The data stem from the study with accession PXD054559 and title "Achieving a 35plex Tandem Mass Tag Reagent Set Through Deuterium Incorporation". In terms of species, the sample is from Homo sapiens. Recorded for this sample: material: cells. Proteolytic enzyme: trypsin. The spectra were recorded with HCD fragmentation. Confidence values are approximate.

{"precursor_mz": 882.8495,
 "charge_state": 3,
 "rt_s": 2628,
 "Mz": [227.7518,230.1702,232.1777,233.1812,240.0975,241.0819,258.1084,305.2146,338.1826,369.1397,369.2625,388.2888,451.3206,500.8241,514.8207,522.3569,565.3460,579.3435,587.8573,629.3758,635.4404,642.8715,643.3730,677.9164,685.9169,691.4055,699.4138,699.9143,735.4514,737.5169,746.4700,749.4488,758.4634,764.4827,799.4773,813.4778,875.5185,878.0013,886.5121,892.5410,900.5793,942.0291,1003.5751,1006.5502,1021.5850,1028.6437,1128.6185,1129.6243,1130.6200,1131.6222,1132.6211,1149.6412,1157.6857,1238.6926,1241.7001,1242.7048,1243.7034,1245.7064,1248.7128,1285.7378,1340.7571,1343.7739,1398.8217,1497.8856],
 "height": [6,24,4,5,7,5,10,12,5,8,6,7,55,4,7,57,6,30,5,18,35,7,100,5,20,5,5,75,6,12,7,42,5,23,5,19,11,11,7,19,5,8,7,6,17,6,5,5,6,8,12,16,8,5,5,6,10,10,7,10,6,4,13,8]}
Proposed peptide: [TMTpro]-K[TMTpro]YQEQLVQEQELAK[TMTpro] 0.99
Modifications: a TMTpro tag on the N-terminus, a TMTpro tag on K1 and a TMTpro tag on K14 | Chemical formula: C100[13C]21H199N23[15N]6O35 | Calculated mass: 2645.5210 Da | Mass error: +2.1 ppm | Intensity explained: 76% | Bonds covered: 13 of 13 | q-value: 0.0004 | Measured neutral mass: 2645.527 Da | Residues the ladder does not order: none
Assigned peaks: 451.32 -> y1 | 522.36 -> y2 | 635.44 -> y3 | 764.48 -> y4 | 892.54 -> y5 | 1021.59 -> y6 | 1149.64 -> y7 | 1248.71 -> y8 | 737.52 -> b1 | 369.26 -> b1++ | 900.58 -> b2 | 1028.64 -> b3 | 514.82 -> b3++ | 1157.69 -> b4 | 579.34 -> b4++ | 1285.74 -> b5 | 643.37 -> b5++ | 1398.82 -> b6 | 699.91 -> b6++ | 1497.89 -> b7 | 749.45 -> b7++ | 813.48 -> b8++ | 878.00 -> b9++ | 942.03 -> b10++ | 1006.55 -> b11++ | 746.47 -> y4-H2O | 875.52 -> y5-NH3 | 1003.58 -> y6-H2O | 1131.62 -> y7-H2O | 1132.62 -> y7-NH3 | 1343.77 -> y9-H2O | 691.41 -> b6-NH3++ | 240.10 -> QE-H2O internal | 258.11 -> QE internal | 305.21 -> cleaved tag